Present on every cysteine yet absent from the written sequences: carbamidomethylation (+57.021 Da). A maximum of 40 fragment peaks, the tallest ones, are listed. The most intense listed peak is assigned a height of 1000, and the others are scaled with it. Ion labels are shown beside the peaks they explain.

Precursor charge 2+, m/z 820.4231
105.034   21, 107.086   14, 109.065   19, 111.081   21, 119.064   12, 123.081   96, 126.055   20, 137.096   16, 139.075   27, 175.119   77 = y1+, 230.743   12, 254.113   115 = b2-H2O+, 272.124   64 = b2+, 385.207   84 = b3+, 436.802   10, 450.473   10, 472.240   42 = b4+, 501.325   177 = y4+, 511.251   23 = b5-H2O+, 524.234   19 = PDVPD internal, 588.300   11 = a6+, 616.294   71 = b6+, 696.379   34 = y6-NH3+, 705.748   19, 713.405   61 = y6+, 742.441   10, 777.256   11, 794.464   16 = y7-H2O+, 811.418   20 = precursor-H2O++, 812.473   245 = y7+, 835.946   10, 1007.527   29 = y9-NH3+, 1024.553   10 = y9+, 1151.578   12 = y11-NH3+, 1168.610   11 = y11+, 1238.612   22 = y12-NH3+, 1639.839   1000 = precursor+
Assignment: (ac)-TQISGSPDVPDLGRR [99%]
Modified residues: acetylation on the N-terminus
Formula: C68H114N22O25
Calculated monoisotopic mass: 1638.8325 Da
Explained intensity: 87%
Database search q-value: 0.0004
Protein's organism: Synechocystis sp.
Neutral mass: 1638.832 Da
Order not fixed by the main ion series: T1-Q2, G5-S6, P7-D8, P10-D11, L12-R14

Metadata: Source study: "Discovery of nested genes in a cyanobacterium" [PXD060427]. The sample material stems from Synechocystis sp. PCC 6803. Sample conditions: strain: PCC 6803; material: cells; genotype: wild type with plasmid pVZ322S expressing Chr1_116115-3xFLAG; treatment: bait: Chr1_116115-3xFLAG; time: 24 h after rhamnose induction; medium: CD medium (high-density cultivation); extract: anti-FLAG co-immunoprecipitation eluate. Peptides were produced with trypsin as the protease. Measured on Q Exactive HF. The software merged each recognised isotope cluster into one peak at charge 1.